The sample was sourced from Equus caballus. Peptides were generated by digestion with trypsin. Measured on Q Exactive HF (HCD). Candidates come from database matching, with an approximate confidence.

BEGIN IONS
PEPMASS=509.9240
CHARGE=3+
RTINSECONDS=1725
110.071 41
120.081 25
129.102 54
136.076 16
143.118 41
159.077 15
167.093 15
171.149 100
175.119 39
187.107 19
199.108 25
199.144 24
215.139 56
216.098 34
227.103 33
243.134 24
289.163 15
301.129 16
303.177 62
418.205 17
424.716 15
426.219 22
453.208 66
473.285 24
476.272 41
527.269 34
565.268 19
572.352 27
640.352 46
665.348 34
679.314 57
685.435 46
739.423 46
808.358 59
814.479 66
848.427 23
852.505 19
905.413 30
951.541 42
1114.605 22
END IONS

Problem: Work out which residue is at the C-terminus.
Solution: R, that is, arginine.

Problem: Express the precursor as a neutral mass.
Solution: By the relation M = (m/z − 1.00728) × 3, M is 1526.750 Da.

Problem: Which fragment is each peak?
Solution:
215.139	a2
640.352	y6
739.423	y7
110.071	imm(H)
175.119	y1
527.269	y5
243.134	b2
426.219	y4
852.505	y8
289.163	y3

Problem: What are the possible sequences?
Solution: LEGC[Carbamidomethyl]SEIVLTHGGR (99%)
Probably co-isolated: VVSQYHELVVQAR, charge 3, m/z 509.95; its peaks: b2 199.144, y4 473.285, y5 572.352, y6 685.435, y7 814.479, y8 951.541, y9 1114.605